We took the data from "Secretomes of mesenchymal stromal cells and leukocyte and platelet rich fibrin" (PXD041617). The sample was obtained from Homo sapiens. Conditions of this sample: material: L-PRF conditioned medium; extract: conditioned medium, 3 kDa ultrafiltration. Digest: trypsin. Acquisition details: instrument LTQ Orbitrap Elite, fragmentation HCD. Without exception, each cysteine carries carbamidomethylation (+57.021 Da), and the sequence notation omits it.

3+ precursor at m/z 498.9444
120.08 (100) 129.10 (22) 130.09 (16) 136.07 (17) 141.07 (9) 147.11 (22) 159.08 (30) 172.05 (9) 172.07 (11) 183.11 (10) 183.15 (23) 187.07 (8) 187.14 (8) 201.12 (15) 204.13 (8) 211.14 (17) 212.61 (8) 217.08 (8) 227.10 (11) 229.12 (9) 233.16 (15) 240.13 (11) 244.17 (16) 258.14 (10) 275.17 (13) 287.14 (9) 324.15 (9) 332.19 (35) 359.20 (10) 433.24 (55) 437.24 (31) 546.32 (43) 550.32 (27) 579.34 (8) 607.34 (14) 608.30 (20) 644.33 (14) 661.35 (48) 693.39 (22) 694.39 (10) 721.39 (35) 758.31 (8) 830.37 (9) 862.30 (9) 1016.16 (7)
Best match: LPPELGNLDLTGQK - 99%
Formula: C66H111N17O22
Calculated mass: 1493.8090 Da
Precursor mass error: +1.6 ppm
Share of listed intensity explained: 66%
Bonds covered: 11 of 13
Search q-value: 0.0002
Peptide ends: one end was not made by the enzyme
Marked peaks: 147.11 y1+, 275.17 y2+, 332.19 y3+, 433.24 y4+, 546.32 y5+, 661.35 y6+, 211.14 b2+, 437.24 b4+, 550.32 b5+, 607.34 b6+, 721.39 b7+, 129.10 y1-H2O+, 130.09 y1-NH3+, 258.14 y2-NH3+, 644.33 y6-NH3+, 183.15 a2+, 693.39 a7+, 141.07 internal-TG-H2O, 159.08 internal-TG, 172.07 internal-GN, 201.12 internal-LD-CO, 227.10 internal-PE, 229.12 internal-LD, 287.14 internal-TGQ, 608.30 internal-PPELGN